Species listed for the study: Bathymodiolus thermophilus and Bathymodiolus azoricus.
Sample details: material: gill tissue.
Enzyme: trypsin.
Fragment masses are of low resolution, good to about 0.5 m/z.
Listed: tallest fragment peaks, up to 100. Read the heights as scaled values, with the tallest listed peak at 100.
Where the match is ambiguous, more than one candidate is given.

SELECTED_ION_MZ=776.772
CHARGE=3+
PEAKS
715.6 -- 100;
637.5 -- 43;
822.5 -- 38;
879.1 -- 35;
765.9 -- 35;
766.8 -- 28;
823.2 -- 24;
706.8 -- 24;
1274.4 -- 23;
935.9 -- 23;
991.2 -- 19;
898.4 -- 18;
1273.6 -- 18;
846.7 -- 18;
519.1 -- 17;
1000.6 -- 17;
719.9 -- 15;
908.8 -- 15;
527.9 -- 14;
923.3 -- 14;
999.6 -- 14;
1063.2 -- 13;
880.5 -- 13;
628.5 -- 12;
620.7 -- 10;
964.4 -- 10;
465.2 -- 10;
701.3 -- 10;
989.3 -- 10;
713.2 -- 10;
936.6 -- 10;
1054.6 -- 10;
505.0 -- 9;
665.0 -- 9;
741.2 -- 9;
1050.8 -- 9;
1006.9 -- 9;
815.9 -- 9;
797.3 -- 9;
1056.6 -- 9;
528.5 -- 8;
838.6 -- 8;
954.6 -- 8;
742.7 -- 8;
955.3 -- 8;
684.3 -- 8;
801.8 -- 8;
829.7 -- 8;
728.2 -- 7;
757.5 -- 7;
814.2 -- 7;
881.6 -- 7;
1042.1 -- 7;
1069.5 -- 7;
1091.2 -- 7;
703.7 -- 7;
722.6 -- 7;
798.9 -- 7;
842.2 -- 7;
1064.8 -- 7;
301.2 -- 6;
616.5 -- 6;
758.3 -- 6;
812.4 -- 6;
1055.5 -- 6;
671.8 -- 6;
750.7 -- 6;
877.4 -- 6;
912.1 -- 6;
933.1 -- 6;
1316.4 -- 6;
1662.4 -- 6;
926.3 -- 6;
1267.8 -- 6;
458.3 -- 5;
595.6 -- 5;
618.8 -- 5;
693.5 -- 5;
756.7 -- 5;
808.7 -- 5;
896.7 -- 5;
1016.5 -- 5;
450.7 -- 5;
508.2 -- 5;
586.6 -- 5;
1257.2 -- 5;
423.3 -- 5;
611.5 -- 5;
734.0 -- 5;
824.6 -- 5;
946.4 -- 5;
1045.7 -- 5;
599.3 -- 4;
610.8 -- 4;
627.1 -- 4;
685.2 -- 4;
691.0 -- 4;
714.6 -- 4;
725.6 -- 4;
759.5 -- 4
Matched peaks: 465.2 -> y4, 1273.6 -> y13, 637.5 -> y13^2+, 715.6 -> y14^2+, 765.9 -> y15^2+, 822.5 -> y16^2+, 879.1 -> y17^2+, 935.9 -> y18^2+, 1056.6 -> y20^2+, 458.3 -> b5, 684.3 -> b7, 797.3 -> b8, 898.4 -> b9, 1054.6 -> b10, 527.9 -> b10^2+, 725.6 -> b15^2+, 1091.2 -> b22^2+, 991.2 -> y19-H2O^2+, 880.5 -> b9-H2O, 989.3 -> b20^2+ or y10-NH3, 685.2 -> b7 isotope, 881.6 -> b9-H2O isotope, 1055.5 -> b10 isotope
Putative peptide: ASGIELIITRPLGGAQLTANFGK isolated at M+1 [0.85]; something else [0.15]
Formula: C104H175N29O31 | Calculated mass: 2326.3009 Da | Intensity explained: 40% | Bonds covered: 10 of 22 | Residues whose order the peaks leave open: A1-G3, I4-E5, P11-A15, Q16-A19, N20-G22